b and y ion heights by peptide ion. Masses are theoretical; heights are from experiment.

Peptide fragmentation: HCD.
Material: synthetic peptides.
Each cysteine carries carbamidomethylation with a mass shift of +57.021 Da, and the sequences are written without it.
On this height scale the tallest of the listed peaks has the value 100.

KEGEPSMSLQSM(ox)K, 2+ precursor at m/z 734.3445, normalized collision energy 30
147.113 12 y1
258.145 18 b2
294.148 12 y2
381.180 35 y3
444.209 59 b4
509.239 12 y4
512.744 12 y9 2+
622.323 12 y5
709.355 12 y6
759.334 12 b7
846.366 12 b8
927.427 12 y8
959.450 12 b9
1024.480 100 y9
1087.509 18 b10
1174.541 12 b11
1210.544 29 y11
1321.576 12 b12
1339.587 24 y12

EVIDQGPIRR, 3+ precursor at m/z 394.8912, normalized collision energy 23
175.119 1 y1
229.118 6 b2
299.693 10 y5 2+
363.722 29 y6 2+
421.236 100 y7 2+
477.778 86 y8 2+
527.312 3 y9 2+

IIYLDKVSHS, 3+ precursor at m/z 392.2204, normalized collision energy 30
106.050 12 y1
227.175 19 b2
243.109 42 y2
279.156 4 y5 2+
330.141 58 y3
336.669 10 y6 2+
390.239 4 b3
393.211 40 y7 2+
429.209 29 y4
474.743 88 y8 2+
531.285 19 y9 2+
557.304 38 y5
672.331 100 y6
785.415 77 y7
948.479 21 y8

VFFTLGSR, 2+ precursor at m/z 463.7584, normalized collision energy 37
175.119 19 y1
247.144 19 b2
262.151 2 y2
319.172 21 y3
432.257 24 y4
533.304 51 y5
680.373 100 y6
827.441 23 y7

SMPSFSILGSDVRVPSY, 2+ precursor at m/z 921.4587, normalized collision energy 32
182.081 4 y1
219.080 7 b2
269.113 5 y2
316.133 2 b3
366.166 33 y3
465.234 7 y4
550.233 3 b5
621.336 14 y5
720.404 58 y6
750.349 3 b7
812.422 24 y15 2+
835.431 11 y7
922.463 20 y8
979.484 100 y9
1092.568 84 y10
1205.652 24 y11
1292.684 36 y12
1377.683 6 b13
1439.753 10 y13
1476.752 7 b14
1526.785 10 y14
1623.838 10 y15

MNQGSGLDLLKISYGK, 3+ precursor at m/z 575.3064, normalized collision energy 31
147.113 38 y1
204.134 32 y2
246.091 35 b2
284.160 4 y5 2+
348.208 6 y6 2+
367.198 12 y3
374.149 10 b3
454.230 36 y4
461.292 11 y8 2+
518.805 12 y9 2+
567.314 31 y5
575.348 100 y10 2+
603.858 37 y11 2+
647.374 28 y12 2+
675.885 78 y13 2+
679.361 4 b13 2+
695.409 39 y6
739.914 21 y14 2+
796.936 24 y15 2+
808.493 24 y7
1036.604 24 y9
1149.688 4 y10
1350.763 5 y13